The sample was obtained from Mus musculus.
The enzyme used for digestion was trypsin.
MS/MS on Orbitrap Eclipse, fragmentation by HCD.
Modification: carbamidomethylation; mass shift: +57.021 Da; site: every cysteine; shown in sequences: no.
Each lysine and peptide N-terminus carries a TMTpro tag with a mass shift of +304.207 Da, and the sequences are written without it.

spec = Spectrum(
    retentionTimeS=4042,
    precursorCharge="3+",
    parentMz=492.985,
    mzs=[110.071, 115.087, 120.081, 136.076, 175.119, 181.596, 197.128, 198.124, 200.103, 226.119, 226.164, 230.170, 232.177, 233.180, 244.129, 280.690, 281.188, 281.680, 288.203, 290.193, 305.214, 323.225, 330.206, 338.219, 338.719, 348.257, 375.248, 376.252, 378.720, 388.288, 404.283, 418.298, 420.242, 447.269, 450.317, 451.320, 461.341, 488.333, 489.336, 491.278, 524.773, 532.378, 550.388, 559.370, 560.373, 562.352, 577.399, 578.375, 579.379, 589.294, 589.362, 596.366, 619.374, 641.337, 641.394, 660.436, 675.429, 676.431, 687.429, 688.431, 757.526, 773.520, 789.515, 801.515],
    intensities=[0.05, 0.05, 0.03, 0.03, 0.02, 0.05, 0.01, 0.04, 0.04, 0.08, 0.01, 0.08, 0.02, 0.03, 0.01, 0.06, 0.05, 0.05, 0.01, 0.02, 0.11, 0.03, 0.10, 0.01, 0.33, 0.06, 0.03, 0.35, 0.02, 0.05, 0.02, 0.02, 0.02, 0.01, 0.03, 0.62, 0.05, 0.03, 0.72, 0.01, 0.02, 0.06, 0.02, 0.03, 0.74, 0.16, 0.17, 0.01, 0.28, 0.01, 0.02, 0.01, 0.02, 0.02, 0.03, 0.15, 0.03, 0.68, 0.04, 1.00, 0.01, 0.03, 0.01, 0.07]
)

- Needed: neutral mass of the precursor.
  Applying (m/z − 1.00728) × 3 yields 1475.933 Da.

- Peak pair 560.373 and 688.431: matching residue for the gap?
  A residue mass of 128.059, that of glutamine (Q), matches the observed gap of 128.058.

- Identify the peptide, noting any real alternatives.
  #1 ALAQIPQK	firm, 99%

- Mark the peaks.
  198.124 int(PQ-28) | 200.103 int(AQ) | 226.119 int(PQ) | 226.164 y1^2+ | 281.680 y2-17^2+ | 290.193 y2^2+ | 305.214 whole tag | 330.206 y3-17^2+ | 338.719 y3^2+ | 348.257 a1 | 376.252 b1 | 451.320 y1 | 461.341 a2 | 489.336 b2 | 532.378 a3 | 560.373 b3 | 562.352 y2-17 | 579.379 y2 | 660.436 a4 | 676.431 y3 | 688.431 b4 | 773.520 a5 | 789.515 y4 | 801.515 b5

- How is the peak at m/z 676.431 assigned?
  The peak at m/z 676.431 comes from y3, that is, the last 3 residues (PQK), charge 1+.

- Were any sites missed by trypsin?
  Zero missed sites.

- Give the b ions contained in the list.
  b1, b2, b3, b4 and b5.